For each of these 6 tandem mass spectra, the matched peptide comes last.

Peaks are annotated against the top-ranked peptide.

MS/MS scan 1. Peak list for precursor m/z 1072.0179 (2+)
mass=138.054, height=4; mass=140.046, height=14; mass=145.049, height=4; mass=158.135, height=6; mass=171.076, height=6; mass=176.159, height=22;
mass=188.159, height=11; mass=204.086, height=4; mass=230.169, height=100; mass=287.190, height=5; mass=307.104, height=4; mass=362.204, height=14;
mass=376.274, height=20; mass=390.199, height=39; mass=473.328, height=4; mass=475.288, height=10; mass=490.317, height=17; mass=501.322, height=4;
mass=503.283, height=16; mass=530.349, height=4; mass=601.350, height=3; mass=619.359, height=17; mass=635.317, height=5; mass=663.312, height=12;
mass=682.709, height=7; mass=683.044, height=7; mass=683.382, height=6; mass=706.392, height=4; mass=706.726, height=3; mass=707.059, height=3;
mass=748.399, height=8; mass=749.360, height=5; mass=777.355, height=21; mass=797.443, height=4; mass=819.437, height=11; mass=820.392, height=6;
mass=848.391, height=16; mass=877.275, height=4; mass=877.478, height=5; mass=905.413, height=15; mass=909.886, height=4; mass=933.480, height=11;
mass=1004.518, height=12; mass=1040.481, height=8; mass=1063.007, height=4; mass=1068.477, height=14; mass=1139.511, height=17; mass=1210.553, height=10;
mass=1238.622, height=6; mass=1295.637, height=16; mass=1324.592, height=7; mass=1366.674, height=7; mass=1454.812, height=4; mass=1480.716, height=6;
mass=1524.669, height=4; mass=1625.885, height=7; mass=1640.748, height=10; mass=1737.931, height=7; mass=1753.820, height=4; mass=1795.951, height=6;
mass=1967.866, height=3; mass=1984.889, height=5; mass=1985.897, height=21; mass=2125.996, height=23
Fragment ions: 230.169 -> cleaved tag; 390.199 -> b1; 777.355 -> b4; 376.274 -> y1; 619.359 -> y3; 490.317 -> y2; 1139.511 -> b8; 503.283 -> b2; 1295.637 -> y10; 848.391 -> b5; 905.413 -> b6; 362.204 -> a1; 1068.477 -> b7; 1004.518 -> y7; 663.312 -> b3; 933.480 -> y6; 819.437 -> y5; 1640.748 -> y13; 475.288 -> a2; 1210.553 -> b9; 1040.481 -> a7; 748.399 -> y4; 1366.674 -> y11; 1324.592 -> b10; 1480.716 -> y12; 820.392 -> a5; 1238.622 -> y9; 635.317 -> a3; 749.360 -> a4; 1524.669 -> b12; 1753.820 -> y14; 1063.007 -> parent-18^2+; 601.350 -> y3-18
Best hit: [+229.1629]-C[+57.0215]IC[+57.0215]NAGYAANAEENK[+229.1629]
How sure: 0.99
Runners-up: nothing close

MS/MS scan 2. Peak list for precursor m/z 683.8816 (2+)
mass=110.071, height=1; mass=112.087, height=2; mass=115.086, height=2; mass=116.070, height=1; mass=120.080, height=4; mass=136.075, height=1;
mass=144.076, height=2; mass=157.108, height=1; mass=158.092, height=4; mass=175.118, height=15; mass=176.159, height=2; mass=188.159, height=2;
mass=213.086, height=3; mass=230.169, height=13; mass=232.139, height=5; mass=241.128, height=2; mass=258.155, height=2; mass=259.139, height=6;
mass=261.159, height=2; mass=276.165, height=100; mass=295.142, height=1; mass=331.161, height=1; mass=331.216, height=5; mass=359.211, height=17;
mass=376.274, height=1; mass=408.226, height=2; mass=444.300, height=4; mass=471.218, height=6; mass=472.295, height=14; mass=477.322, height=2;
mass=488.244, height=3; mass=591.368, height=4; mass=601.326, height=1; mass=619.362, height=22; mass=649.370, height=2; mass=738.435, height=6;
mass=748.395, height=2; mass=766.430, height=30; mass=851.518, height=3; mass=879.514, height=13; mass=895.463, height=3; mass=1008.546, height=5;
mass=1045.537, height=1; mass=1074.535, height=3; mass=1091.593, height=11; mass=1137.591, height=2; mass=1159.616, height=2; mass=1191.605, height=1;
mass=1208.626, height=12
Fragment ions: 276.165 -> y2; 766.430 -> b4; 619.362 -> b3; 359.211 -> b1; 175.118 -> y1; 472.295 -> b2; 230.169 -> cleaved tag; 879.514 -> b5; 1091.593 -> b7; 738.435 -> a4; 259.139 -> y2-17; 471.218 -> y4-17; 331.216 -> a1; 1008.546 -> y8; 120.080 -> immonium F; 158.092 -> y1-17; 444.300 -> a2; 591.368 -> a3; 488.244 -> y4; 851.518 -> a5; 213.086 -> PD internal; 895.463 -> y7; 112.087 -> immonium R-17; 748.395 -> y6; 258.155 -> y2-18; 408.226 -> LFF internal; 261.159 -> LF internal; 295.142 -> FF internal; 157.108 -> y1-18; 601.326 -> y5
Best hit: [+229.1629]-ELFFIPDTR
How sure: 0.99
Runners-up: nothing close

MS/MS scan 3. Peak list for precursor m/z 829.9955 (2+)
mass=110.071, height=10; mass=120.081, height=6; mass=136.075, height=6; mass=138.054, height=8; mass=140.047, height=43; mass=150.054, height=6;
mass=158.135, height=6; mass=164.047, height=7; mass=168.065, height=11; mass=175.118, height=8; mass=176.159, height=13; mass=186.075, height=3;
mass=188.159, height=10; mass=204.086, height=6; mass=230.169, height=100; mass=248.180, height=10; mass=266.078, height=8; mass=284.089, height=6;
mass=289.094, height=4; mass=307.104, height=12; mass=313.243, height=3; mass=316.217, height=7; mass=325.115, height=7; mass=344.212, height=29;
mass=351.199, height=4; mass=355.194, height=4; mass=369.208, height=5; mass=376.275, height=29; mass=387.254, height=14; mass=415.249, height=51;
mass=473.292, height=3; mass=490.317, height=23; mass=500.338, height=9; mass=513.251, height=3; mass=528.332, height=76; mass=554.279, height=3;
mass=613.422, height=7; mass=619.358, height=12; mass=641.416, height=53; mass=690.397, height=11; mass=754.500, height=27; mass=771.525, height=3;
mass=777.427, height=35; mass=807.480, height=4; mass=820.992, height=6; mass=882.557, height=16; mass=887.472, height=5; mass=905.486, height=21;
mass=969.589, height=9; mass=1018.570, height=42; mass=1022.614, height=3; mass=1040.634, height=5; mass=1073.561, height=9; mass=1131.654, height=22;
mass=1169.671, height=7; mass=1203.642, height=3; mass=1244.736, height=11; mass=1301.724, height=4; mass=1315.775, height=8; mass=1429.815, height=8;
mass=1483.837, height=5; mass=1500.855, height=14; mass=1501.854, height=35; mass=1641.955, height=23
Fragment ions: 230.169 -> cleaved tag; 528.332 -> b3; 641.416 -> b4; 415.249 -> b2; 1018.570 -> y7; 777.427 -> y5; 376.275 -> y1; 344.212 -> b1; 754.500 -> b5; 490.317 -> y2; 1131.654 -> y8; 905.486 -> y6; 882.557 -> b6; 387.254 -> a2; 619.358 -> y3; 690.397 -> y4; 1244.736 -> y9; 969.589 -> b7; 500.338 -> a3; 1315.775 -> y10; 1169.671 -> b9; 316.217 -> a1; 613.422 -> a4; 820.992 -> parent-18^2+; 887.472 -> y6-18; 1040.634 -> b8; 473.292 -> y2-17; 1022.614 -> b8-18
Best hit: [+229.1629]-NALILQSAENK[+229.1629]
How sure: 0.99
Runners-up: nothing close

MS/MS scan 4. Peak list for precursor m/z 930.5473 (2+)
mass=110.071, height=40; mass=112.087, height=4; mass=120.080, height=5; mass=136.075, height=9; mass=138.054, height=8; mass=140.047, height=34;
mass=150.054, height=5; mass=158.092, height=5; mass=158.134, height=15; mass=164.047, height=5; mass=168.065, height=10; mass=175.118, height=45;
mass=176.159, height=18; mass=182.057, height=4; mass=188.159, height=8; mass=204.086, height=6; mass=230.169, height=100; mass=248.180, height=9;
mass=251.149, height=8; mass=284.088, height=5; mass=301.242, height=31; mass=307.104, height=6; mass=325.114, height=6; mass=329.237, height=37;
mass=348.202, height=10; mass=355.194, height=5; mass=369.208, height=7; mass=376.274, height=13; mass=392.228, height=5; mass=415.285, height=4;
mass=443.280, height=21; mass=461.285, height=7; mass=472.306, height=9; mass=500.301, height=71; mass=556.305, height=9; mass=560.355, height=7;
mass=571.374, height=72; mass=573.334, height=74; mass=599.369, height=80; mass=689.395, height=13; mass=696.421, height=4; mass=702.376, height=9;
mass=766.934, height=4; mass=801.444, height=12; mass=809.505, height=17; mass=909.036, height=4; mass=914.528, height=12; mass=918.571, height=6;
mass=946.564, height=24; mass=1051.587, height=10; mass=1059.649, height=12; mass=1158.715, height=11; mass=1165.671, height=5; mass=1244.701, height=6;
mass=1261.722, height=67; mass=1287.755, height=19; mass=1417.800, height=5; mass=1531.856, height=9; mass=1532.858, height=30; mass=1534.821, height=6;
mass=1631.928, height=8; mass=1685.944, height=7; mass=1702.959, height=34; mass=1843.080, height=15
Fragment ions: 230.169 -> cleaved tag; 599.369 -> b4; 573.334 -> y5; 571.374 -> a4; 500.301 -> b3; 1261.722 -> y11; 175.118 -> y1; 110.071 -> immonium H; 329.237 -> b1; 301.242 -> a1; 946.564 -> b7; 443.280 -> b2; 1287.755 -> b10; 809.505 -> b6; 689.395 -> PLHLVE internal; 914.528 -> y8; 801.444 -> y7; 1059.649 -> b8; 1158.715 -> b9; 1051.587 -> y9; 348.202 -> PLH internal; 1531.856 -> y14; 472.306 -> a3; 702.376 -> y6; 556.305 -> y5-17; 251.149 -> LH internal; 461.285 -> PLHL internal; 560.355 -> PLHLV internal; 918.571 -> a7; 1244.701 -> y11-17; 1417.800 -> y13; 158.092 -> y1-17; 696.421 -> b5; 112.087 -> immonium R-17; 415.285 -> a2
Best hit: [+229.1629]-VNGVPLHLVEPSTLR
How sure: 0.99
Runners-up: nothing close

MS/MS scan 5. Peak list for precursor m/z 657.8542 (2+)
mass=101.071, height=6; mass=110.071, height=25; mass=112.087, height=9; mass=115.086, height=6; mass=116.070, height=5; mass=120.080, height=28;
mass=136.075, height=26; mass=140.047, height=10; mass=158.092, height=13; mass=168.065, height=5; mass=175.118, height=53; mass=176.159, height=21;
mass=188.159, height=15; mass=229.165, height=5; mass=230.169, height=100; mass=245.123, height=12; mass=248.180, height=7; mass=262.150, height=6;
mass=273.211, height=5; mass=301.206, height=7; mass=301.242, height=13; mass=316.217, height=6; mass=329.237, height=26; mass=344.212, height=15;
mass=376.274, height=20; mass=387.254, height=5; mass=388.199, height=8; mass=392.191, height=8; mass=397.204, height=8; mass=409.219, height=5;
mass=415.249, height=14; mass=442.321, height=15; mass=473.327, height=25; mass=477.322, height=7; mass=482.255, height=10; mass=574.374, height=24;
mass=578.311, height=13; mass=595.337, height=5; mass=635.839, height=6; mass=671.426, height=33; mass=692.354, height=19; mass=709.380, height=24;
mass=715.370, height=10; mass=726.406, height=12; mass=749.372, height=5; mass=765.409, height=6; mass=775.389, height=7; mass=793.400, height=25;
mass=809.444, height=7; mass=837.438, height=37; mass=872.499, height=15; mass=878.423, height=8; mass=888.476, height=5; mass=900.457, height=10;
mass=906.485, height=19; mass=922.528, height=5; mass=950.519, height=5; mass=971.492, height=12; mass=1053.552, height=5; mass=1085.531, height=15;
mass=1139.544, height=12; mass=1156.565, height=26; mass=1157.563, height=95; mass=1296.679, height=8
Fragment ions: 230.169 -> cleaved tag; 175.118 -> y1; 120.080 -> immonium F; 136.075 -> immonium Y; 793.400 -> b5; 906.485 -> b6; 692.354 -> b4; 344.212 -> b1; 415.249 -> b2; 158.092 -> y1-17; 578.311 -> b3; 245.123 -> y2-17; 971.492 -> y8; 900.457 -> y7; 112.087 -> immonium R-17; 392.191 -> y3-17; 775.389 -> b5-18; 316.217 -> a1; 262.150 -> y2; 765.409 -> a5; 409.219 -> y3; 888.476 -> b6-18; 387.254 -> a2; 1053.552 -> b7
Best hit: [+229.1629]-NAYNTLFSR
How sure: 0.99
Runners-up: nothing close

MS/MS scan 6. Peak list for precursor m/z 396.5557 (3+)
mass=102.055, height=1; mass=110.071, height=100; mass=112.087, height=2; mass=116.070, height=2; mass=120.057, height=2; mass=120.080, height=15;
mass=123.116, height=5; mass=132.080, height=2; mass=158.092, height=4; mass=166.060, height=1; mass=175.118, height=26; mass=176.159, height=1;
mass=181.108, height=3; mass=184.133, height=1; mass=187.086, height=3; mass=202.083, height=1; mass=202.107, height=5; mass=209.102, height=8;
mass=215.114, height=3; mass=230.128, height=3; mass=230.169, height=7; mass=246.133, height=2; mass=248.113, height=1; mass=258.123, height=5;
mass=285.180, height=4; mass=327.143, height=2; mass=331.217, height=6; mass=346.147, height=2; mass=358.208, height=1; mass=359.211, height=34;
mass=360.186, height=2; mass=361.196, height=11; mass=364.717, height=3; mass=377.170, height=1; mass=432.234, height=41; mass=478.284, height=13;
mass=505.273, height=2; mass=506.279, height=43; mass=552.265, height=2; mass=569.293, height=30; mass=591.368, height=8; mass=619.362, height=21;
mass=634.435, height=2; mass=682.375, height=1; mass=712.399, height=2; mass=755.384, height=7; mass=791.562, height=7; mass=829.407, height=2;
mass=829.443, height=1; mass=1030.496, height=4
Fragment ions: 110.071 -> immonium H; 506.279 -> b2; 432.234 -> y3; 359.211 -> b1; 569.293 -> y4; 175.118 -> y1; 619.362 -> b3; 120.080 -> immonium F; 478.284 -> a2; 361.196 -> y2; 591.368 -> a3; 209.102 -> HA internal; 230.169 -> cleaved tag; 331.217 -> a1; 258.123 -> AW internal; 158.092 -> y1-17; 181.108 -> HA-28 internal; 230.128 -> AW-28 internal; 112.087 -> immonium R-17; 552.265 -> y4-17; 829.443 -> y6; 682.375 -> y5; 102.055 -> immonium E
Best hit: [+229.1629]-EFLHAWR
How sure: 0.99
Runners-up: nothing close

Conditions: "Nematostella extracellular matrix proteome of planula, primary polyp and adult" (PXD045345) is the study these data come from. Sample source (organism): Nematostella vectensis. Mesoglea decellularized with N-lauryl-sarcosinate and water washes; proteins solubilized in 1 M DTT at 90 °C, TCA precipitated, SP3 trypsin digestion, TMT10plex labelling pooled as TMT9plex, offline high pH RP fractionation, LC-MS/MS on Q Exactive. Digestion protease: trypsin. Acquired on Q Exactive.